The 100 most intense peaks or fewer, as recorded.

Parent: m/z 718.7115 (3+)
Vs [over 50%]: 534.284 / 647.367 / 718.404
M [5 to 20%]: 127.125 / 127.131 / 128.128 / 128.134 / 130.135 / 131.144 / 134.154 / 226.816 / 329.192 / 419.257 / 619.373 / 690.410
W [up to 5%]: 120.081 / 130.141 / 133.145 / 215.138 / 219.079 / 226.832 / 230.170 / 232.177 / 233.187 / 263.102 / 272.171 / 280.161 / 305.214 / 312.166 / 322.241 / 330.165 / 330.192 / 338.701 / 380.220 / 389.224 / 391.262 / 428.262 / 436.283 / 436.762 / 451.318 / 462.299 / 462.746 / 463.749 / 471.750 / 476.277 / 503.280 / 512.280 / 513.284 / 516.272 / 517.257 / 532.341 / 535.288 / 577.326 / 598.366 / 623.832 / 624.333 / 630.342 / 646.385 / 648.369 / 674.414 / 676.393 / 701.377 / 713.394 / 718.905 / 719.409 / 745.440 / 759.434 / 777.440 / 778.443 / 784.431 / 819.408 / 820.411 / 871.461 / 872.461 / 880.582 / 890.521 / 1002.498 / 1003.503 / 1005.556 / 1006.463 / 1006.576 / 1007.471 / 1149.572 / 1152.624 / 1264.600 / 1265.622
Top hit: [+304.2071]-GNTVTIDFMSADGIVPGR (90%)
Modifications: a TMTpro tag on the N-terminus
Formula: C87[13C]7H153N23[15N]2O30S
Calculated mass: 2153.1111 Da
Backbone bonds with an ion: 13 of 17
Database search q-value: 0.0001
Neutral mass: 2153.113 Da
Assigned peaks: 131.144 is tag reporter | 127.125 is tag reporter | 134.154 is tag reporter | 127.131 is tag reporter | 128.134 is tag reporter | 128.128 is tag reporter | 329.192 is y3+ | 130.135 is tag reporter | 676.393 is b4+ | 598.366 is y6+ | 577.326 is b3+ | 1005.556 is b7+ | 871.461 is y9+ | 777.440 is b5+ | 713.394 is y7+ | 305.214 is cleaved tag | 759.434 is b5-H2O+ | 130.141 is tag reporter | 120.081 is immonium F | 428.262 is y4+ | 784.431 is y8+ | 133.145 is tag reporter | 312.166 is y3-NH3+ | 1002.498 is y10+ | 1152.624 is b8+ | 1264.600 is y12+ | 476.277 is b2+ | 1003.503 is y10+ isotope | 1149.572 is y11+ | 890.521 is b6+ | 872.461 is y9+ isotope | 778.443 is b5+ isotope | 330.192 is y3+ isotope

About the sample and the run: Protein digestion was performed with trypsin. Instrument for these spectra: Orbitrap Fusion Lumos.